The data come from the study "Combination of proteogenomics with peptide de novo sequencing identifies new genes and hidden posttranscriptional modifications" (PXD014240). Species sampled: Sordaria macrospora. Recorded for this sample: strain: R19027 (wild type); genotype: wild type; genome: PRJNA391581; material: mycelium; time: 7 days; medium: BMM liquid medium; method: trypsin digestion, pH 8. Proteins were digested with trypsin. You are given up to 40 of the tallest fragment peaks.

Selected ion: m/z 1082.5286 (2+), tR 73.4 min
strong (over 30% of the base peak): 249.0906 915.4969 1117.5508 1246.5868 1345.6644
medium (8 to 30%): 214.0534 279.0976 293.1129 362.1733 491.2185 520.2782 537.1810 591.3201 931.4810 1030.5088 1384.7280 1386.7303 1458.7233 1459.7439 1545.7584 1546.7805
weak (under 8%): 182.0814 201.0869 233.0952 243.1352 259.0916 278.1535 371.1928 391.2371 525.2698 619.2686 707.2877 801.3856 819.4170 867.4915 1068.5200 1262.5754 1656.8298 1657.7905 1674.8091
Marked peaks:
m/z 915.4969: y8
m/z 1246.5868: y11
m/z 1345.6644: y12
m/z 249.0906: b2
m/z 1117.5508: y10
m/z 362.1733: b3
m/z 591.3201: y5
m/z 491.2185: b4
m/z 1545.7584: y14
m/z 1030.5088: y9
m/z 520.2782: y4
m/z 1458.7233: y13
m/z 201.0869: int AE
m/z 371.1928: int LEQ
m/z 278.1535: y2
m/z 391.2371: y3
m/z 619.2686: b5
m/z 243.1352: int LE
m/z 1656.8298: y15-NH3
m/z 801.3856: b7-H2O
Top candidate: TM[+15.9949]LEQSLVESDPQVAEIMK
Confidence in the match: firm, 99%
PTMs: oxidation on M2
Monoisotopic mass: 2163.0439 Da
Precursor mass error: -0.6 ppm
Intensity explained: 69%
Bonds covered: 14 of 18
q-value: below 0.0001
Protein match: Serine hydroxymethyltransferase (SMACR_03713, A0A8S9A4H1)
Protein positions: 92-110
Neutral mass: 2163.043 Da
Residues the ladder does not order: T1-M2, P12-V14, M18-K19